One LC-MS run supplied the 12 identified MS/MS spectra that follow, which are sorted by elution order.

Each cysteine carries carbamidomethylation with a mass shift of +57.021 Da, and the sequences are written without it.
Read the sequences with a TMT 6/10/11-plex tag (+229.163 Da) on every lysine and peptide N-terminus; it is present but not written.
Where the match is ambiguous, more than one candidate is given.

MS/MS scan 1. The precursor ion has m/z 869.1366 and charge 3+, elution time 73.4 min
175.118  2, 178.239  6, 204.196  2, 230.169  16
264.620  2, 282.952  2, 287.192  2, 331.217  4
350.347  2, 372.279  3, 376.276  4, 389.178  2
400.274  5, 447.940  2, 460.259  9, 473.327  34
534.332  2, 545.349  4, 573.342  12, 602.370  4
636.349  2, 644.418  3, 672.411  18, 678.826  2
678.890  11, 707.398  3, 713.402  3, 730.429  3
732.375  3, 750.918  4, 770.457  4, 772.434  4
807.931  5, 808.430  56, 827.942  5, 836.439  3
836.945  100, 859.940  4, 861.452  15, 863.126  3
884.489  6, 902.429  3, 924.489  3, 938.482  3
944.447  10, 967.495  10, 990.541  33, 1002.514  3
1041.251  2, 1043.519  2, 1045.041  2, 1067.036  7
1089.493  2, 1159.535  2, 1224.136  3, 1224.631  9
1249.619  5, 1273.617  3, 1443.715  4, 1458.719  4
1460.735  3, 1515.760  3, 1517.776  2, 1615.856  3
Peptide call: TEIVPDKDGSDPYQEPK (confidence 99%)
Monoisotopic mass: 2604.3891 Da | Precursor error: -0.5 ppm | Intensity explained: 56% | Order not fixed by the main ion series: P5-D6, K7-D8, P12-Y13
Ion assignments: 230.169 tag ion | 331.217 b1 | 376.276 y1 | 389.178 int(PYQ) | 460.259 b2 | 473.327 y2 | 545.349 a3 | 573.342 b3 | 602.370 y3 | 644.418 a4 | 672.411 b4 | 678.890 b8 2+ | 707.398 b9 2+ | 713.402 y4-NH3 | 730.429 y4 | 750.918 b10 2+ | 808.430 b11 2+ | 861.452 y11 2+ | 863.126 prec-H2O 3+ | 884.489 b6 | 938.482 b13 2+ | 967.495 y13 2+ | 990.541 y6 | 1002.514 b14 2+ | 1067.036 b15 2+ | 1249.619 y9 | 1615.856 b11

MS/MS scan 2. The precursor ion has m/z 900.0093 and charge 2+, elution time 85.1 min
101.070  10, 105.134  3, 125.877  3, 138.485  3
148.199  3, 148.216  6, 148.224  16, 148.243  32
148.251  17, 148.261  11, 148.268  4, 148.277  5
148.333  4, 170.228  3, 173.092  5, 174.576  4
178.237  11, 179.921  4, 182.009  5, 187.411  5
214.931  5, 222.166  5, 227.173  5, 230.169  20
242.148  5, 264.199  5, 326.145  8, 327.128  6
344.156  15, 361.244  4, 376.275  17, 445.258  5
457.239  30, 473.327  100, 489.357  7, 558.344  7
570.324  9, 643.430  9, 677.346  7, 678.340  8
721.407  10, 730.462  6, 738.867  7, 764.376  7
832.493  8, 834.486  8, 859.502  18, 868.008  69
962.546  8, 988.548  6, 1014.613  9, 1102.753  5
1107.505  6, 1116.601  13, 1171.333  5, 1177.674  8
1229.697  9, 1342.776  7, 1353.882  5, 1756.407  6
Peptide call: NTLYLQM[+15.9949]NSLK (confidence 90%)
Monoisotopic mass: 1798.0065 Da | Precursor error: -1.3 ppm | Intensity explained: 27% | Order not fixed by the main ion series: N1-T2, M7-S9
Ion assignments: 101.070 imm(Q) | 230.169 tag ion | 376.275 y1 | 445.258 b2 | 489.357 y2 | 558.344 b3 | 721.407 b4 | 834.486 b5 | 868.008 prec-CH4SO 2+ | 962.546 b6 | 1014.613 y7-CH4SO | 1177.674 y8-CH4SO

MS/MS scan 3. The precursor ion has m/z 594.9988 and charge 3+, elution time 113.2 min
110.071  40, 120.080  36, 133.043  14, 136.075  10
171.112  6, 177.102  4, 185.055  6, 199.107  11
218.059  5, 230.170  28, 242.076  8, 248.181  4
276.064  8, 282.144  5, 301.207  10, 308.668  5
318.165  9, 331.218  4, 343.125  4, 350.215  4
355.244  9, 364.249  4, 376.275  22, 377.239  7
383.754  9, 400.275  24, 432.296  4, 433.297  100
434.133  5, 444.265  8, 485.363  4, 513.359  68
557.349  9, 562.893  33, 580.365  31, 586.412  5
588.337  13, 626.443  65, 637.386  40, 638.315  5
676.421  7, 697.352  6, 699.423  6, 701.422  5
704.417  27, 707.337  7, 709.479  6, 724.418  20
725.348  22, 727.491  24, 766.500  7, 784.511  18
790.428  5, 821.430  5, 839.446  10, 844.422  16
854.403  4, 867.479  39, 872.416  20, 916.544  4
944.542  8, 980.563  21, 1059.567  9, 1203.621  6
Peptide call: AVLITGCDSGFGK (confidence 99%)
Monoisotopic mass: 1781.9752 Da | Precursor error: -0.3 ppm | Intensity explained: 58% | Order not fixed by the main ion series: none
Ion assignments: 120.080 imm(F) | 133.043 imm(C(cam)) | 218.059 int(GC) | 230.170 tag ion | 276.064 int(CD) | 301.207 b1 | 376.275 y1 | 400.275 b2 | 433.297 y2 | 434.133 int(TGCD) | 485.363 a3 | 513.359 b3 | 580.365 y3 | 626.443 b4 | 637.386 y4 | 709.479 b5-H2O | 724.418 y5 | 727.491 b5 | 766.500 b6-H2O | 784.511 b6 | 821.430 y6-H2O | 839.446 y6 | 916.544 a7 | 944.542 b7 | 1059.567 b8 | 1203.621 b10

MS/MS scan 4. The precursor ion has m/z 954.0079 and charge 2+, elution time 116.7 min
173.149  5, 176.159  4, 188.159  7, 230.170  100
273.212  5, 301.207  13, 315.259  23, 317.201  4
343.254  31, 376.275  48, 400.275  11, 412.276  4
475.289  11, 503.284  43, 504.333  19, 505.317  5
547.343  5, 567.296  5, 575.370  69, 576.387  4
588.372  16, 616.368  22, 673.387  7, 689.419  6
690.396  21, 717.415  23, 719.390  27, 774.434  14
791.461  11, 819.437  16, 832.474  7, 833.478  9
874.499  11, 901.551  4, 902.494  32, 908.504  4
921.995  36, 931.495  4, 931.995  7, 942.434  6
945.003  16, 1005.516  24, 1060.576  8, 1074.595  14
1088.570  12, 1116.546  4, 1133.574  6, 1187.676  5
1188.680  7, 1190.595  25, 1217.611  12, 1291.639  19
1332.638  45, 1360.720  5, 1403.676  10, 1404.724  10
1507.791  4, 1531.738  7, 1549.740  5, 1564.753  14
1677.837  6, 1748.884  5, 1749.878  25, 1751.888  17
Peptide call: LCLTGQWEDAQK (confidence 99%)
Monoisotopic mass: 1906.0024 Da | Precursor error: -0.6 ppm | Intensity explained: 72% | Order not fixed by the main ion series: none
Ion assignments: 230.170 tag ion | 315.259 a1 | 343.254 b1 | 376.275 y1 | 475.289 a2 | 503.284 b2 | 504.333 y2 | 567.296 y7 2+ | 575.370 y3 | 588.372 a3 | 616.368 b3 | 689.419 a4 | 690.396 y4 | 717.415 b4 | 774.434 b5 | 819.437 y5 | 874.499 a6 | 902.494 b6 | 945.003 prec-H2O 2+ | 1005.516 y6 | 1060.576 a7 | 1088.570 b7 | 1116.546 y7-NH3 | 1133.574 y7 | 1190.595 y8 | 1217.611 b8 | 1291.639 y9 | 1332.638 b9 | 1403.676 b10 | 1404.724 y10 | 1531.738 b11 | 1564.753 y11

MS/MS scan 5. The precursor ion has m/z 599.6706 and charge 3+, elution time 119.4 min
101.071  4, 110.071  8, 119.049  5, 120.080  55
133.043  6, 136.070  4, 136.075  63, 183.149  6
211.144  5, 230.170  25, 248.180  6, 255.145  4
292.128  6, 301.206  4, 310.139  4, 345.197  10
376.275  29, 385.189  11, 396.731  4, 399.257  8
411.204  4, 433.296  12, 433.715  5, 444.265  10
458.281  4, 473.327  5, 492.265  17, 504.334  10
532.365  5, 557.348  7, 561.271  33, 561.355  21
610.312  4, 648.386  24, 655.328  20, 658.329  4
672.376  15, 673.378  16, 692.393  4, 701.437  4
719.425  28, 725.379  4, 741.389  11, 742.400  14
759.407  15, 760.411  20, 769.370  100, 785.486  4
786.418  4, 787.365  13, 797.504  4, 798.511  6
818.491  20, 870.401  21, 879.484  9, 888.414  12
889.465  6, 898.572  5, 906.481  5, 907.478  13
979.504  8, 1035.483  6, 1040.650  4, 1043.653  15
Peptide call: DFYNPLVASGQK (confidence 99%)
Monoisotopic mass: 1795.9874 Da | Precursor error: +1.4 ppm | Intensity explained: 53% | Order not fixed by the main ion series: P5-L6
Ion assignments: 101.071 imm(Q) | 120.080 imm(F) | 136.075 imm(Y) | 183.149 int(PL-CO) | 211.144 int(PL) | 230.170 tag ion | 345.197 b1 | 376.275 y1 | 492.265 b2 | 504.334 y2 | 561.355 y3 | 648.386 y4 | 655.328 b3 | 719.425 y5 | 769.370 b4 | 818.491 y6 | 979.504 b6

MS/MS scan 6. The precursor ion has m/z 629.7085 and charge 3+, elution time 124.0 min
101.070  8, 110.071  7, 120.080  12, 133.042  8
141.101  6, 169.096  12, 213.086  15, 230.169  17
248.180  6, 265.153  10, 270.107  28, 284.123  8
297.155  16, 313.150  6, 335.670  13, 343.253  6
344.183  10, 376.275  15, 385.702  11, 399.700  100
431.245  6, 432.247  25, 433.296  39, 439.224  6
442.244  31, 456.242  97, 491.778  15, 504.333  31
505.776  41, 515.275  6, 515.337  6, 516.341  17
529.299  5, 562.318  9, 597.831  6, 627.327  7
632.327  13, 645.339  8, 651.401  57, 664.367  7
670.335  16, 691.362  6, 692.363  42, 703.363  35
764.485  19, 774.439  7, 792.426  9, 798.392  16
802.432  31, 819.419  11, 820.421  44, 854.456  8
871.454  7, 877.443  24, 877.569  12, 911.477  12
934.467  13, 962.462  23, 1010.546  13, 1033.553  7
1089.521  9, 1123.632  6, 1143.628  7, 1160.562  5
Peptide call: SHTDQLVLIFAGK (confidence 99%)
Monoisotopic mass: 1886.1031 Da | Precursor error: +0.3 ppm | Intensity explained: 48% | Order not fixed by the main ion series: S1-D4
Ion assignments: 101.070 imm(Q) | 110.071 imm(H) | 120.080 imm(F) | 230.169 tag ion | 335.670 b4 2+ | 376.275 y1 | 399.700 b5 2+ | 433.296 y2 | 456.242 b6 2+ | 504.333 y3 | 505.776 b7 2+ | 562.318 b8 2+ | 651.401 y4 | 670.335 b4 | 764.485 y5 | 798.392 b5 | 877.569 y6 | 911.477 b6 | 1010.546 b7 | 1123.632 b8

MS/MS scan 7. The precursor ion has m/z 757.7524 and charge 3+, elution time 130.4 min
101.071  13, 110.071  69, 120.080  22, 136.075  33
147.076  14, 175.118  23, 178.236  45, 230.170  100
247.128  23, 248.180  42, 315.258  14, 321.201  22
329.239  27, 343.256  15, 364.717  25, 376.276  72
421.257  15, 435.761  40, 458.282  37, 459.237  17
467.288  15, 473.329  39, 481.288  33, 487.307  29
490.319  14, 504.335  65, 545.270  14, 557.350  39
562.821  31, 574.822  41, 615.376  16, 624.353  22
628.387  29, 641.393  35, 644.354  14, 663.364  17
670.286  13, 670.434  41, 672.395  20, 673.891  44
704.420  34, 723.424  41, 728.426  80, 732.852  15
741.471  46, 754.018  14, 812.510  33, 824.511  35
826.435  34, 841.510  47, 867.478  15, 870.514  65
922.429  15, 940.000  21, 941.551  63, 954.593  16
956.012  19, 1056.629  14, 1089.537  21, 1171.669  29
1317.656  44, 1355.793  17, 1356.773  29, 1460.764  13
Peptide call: VEVLAEACTDLLSHQK (confidence 99%)
Monoisotopic mass: 2270.2346 Da | Precursor error: +0.3 ppm | Intensity explained: 48% | Order not fixed by the main ion series: C8-D10
Ion assignments: 101.071 imm(Q) | 110.071 imm(H) | 230.170 tag ion | 321.201 y3 2+ | 329.239 b1 | 364.717 y4 2+ | 376.276 y1 | 421.257 y5 2+ | 458.282 b2 | 487.307 y2-NH3 | 504.335 y2 | 557.350 b3 | 641.393 y3 | 670.434 b4 | 728.426 y4 | 741.471 b5 | 841.510 y5 | 870.514 b6 | 941.551 b7 | 954.593 y6 | 1317.656 b10

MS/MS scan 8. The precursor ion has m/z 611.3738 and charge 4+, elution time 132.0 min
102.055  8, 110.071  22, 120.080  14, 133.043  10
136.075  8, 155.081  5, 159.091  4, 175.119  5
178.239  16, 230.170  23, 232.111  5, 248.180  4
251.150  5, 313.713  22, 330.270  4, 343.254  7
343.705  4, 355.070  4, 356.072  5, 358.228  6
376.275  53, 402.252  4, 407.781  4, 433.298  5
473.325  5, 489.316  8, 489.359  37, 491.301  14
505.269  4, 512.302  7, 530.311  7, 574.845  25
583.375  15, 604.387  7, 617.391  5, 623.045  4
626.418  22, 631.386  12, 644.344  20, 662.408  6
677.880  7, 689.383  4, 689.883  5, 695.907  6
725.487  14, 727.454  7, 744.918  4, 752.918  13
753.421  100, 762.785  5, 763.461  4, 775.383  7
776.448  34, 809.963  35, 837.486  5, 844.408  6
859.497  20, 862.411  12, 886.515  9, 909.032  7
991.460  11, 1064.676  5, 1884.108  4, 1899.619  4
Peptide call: KNIYGNIEDLVVHIK (confidence 99%)
Monoisotopic mass: 2441.4615 Da | Precursor error: +1.9 ppm | Intensity explained: 56% | Order not fixed by the main ion series: K1-I3, G5-N6
Ion assignments: 102.055 imm(E) | 110.071 imm(H) | 136.075 imm(Y) | 230.170 tag ion | 251.150 int(HI) | 313.713 y3 2+ | 376.275 y1 | 407.781 b3 2+ | 489.316 b4 2+ | 489.359 y2 | 574.845 b6 2+ | 626.418 y3 | 631.386 b7 2+ | 695.907 b8 2+ | 725.487 y4 | 753.421 b9 2+ | 809.963 b10 2+ | 859.497 b11 2+ | 909.032 b12 2+

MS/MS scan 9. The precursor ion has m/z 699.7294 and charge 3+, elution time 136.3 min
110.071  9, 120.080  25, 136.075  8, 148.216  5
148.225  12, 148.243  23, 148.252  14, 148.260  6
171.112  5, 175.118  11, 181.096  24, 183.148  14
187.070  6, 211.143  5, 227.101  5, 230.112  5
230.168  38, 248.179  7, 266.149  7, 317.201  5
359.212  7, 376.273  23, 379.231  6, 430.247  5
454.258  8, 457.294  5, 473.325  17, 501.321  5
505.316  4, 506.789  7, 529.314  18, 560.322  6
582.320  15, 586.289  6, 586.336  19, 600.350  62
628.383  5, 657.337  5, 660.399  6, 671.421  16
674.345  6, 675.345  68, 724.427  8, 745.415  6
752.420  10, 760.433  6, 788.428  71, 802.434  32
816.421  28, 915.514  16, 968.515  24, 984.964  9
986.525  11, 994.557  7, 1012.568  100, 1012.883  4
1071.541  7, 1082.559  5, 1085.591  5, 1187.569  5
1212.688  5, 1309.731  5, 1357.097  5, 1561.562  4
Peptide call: TASADLPTVPLGSAVEAIR (confidence 99%)
Monoisotopic mass: 2096.1680 Da | Precursor error: -0.8 ppm | Intensity explained: 49% | Order not fixed by the main ion series: T1-A4, S13-I18
Ion assignments: 171.112 int(LG) | 175.118 y1 | 183.148 int(LP-CO) | 187.070 int(AD) | 211.143 int(LP) | 230.112 int(ASA) | 230.168 tag ion | 506.789 y10 2+ | 560.322 b4 | 657.337 b5-H2O | 675.345 b5 | 745.415 y7 | 760.433 a6 | 788.428 b6 | 802.434 y8 | 915.514 y9 | 968.515 b8-H2O | 986.525 b8 | 994.557 y10-H2O | 1012.568 y10 | 1085.591 b9 | 1212.688 y12 | 1309.731 y13

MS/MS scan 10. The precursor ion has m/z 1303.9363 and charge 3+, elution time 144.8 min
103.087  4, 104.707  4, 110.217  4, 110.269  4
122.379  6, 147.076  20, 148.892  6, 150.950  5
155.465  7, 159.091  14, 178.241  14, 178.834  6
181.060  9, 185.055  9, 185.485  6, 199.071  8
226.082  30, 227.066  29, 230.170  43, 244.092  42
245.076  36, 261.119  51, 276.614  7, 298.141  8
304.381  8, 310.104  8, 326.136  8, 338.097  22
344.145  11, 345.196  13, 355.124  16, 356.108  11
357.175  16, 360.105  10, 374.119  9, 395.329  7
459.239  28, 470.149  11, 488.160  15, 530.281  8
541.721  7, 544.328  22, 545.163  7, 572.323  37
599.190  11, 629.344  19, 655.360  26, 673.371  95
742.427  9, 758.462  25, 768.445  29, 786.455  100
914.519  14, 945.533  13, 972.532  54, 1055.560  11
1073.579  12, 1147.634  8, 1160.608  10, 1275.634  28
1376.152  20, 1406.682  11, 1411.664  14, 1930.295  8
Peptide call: DNLTLWTSDMQGDGEEQNKEALQDVEDENQ (confidence 90%)
Monoisotopic mass: 3908.7900 Da | Precursor error: -0.7 ppm | Intensity explained: 69% | Order not fixed by the main ion series: Q11-E28
Ion assignments: 147.076 y1 | 159.091 imm(W) | 227.066 int(ED-H2O) | 230.170 tag ion | 244.092 y2-NH3 | 245.076 int(ED) | 261.119 y2 | 326.136 int(DVE-H2O) | 344.145 int(DVE) | 345.196 b1 | 356.108 int(EDE-H2O) | 357.175 int(LQD) | 374.119 int(EDE) | 459.239 b2 | 488.160 y4-NH3 | 544.328 a3 | 572.323 b3 | 655.360 b4-H2O | 673.371 b4 | 758.462 a5 | 768.445 b5-H2O | 786.455 b5 | 972.532 b6 | 1055.560 b7-H2O | 1073.579 b7 | 1160.608 b8 | 1275.634 b9 | 1406.682 b10

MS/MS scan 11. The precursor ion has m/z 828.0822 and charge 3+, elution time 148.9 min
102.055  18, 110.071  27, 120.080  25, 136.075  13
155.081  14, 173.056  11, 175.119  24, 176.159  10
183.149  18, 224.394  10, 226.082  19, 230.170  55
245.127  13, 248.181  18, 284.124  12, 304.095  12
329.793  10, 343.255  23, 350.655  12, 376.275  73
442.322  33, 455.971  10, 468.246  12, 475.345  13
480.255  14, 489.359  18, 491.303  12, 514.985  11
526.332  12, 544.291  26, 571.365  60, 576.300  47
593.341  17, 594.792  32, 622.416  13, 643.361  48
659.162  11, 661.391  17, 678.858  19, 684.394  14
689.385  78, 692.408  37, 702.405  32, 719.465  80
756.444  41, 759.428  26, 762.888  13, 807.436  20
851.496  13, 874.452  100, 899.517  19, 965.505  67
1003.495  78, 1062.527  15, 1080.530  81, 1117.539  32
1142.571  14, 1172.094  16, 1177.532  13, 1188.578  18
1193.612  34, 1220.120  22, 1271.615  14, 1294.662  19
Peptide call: IVEMGDENATLDGTDVLFTGR (confidence 99%)
Monoisotopic mass: 2481.2260 Da | Precursor error: -0.5 ppm | Intensity explained: 51% | Order not fixed by the main ion series: G13-T14, F18-G20
Ion assignments: 102.055 imm(E) | 120.080 imm(F) | 173.056 int(GD) | 175.119 y1 | 230.170 tag ion | 304.095 int(MGD) | 343.255 b1 | 442.322 b2 | 480.255 y4 | 571.365 b3 | 593.341 y5 | 684.394 b4-H2O | 692.408 y6 | 702.405 b4 | 759.428 b5 | 807.436 y7 | 874.452 b6 | 965.505 y9 | 1003.495 b7 | 1062.527 y10-H2O | 1080.530 y10 | 1117.539 b8 | 1188.578 b9 | 1193.612 y11 | 1271.615 b10-H2O | 1294.662 y12

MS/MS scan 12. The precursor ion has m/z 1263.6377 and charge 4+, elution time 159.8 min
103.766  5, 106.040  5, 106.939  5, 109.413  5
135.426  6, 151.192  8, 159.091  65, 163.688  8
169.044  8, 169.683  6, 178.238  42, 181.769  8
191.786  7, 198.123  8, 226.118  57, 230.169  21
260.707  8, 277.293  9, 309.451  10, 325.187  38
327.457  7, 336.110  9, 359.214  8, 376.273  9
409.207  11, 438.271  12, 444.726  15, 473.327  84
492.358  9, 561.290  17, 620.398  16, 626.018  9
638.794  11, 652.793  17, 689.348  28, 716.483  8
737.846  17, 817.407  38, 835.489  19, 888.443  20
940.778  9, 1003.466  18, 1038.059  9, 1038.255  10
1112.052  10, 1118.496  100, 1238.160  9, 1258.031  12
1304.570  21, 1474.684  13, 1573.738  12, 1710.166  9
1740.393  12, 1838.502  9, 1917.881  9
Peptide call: EAMQQADDWLGVPQVITPEEIIHPDVDEHSVMTYLSQFPK (confidence 90%)
Monoisotopic mass: 5050.5138 Da | Precursor error: +1.6 ppm | Intensity explained: 63% | Order not fixed by the main ion series: A2-M3, L10-G11, P13-L35, S36-Q37
Ion assignments: 159.091 imm(W) | 198.123 int(PQ-CO) | 226.118 int(PQ) | 230.169 tag ion | 325.187 int(VPQ) | 359.214 b1 | 376.273 y1 | 438.271 int(PQVI) | 473.327 y2 | 561.290 b3 | 620.398 y3 | 689.348 b4 | 817.407 b5 | 835.489 y5 | 888.443 b6 | 1003.466 b7 | 1118.496 b8 | 1304.570 b9 | 1474.684 b11 | 1573.738 b12

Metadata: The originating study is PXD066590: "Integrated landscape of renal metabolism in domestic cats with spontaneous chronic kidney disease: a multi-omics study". The sample under study is from Felis catus. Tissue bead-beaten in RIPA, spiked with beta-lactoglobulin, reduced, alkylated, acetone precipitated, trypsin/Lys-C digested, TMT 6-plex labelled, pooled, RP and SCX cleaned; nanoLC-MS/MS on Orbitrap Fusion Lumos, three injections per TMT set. Sample conditions: material: kidney cortex. The protein sample was treated with trypsin for digestion. Instrument used: Orbitrap Fusion Lumos.